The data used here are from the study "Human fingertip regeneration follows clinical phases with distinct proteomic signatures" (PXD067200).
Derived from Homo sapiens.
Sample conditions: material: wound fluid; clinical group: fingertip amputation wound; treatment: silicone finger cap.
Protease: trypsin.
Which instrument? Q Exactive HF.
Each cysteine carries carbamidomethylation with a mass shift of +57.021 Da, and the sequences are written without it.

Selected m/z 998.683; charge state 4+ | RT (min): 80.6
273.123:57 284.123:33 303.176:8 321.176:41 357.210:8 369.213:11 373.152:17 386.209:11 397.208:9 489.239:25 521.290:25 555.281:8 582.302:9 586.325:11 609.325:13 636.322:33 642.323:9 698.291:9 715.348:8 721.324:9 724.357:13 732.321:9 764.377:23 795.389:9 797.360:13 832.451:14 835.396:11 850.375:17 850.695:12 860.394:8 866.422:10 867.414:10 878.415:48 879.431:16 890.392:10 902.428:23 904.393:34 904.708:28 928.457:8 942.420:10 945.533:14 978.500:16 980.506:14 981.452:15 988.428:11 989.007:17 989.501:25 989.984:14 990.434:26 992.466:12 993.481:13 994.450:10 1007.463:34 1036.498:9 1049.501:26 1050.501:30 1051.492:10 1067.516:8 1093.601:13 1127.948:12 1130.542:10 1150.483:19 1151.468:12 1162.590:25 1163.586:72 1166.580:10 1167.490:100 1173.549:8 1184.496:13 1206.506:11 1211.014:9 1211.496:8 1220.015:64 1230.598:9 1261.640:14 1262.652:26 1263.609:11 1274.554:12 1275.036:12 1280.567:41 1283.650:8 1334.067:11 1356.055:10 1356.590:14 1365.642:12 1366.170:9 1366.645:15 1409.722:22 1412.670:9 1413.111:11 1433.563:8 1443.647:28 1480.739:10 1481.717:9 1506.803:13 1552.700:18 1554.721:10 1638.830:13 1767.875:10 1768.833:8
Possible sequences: unknown
Precursor neutral mass: 3990.703 Da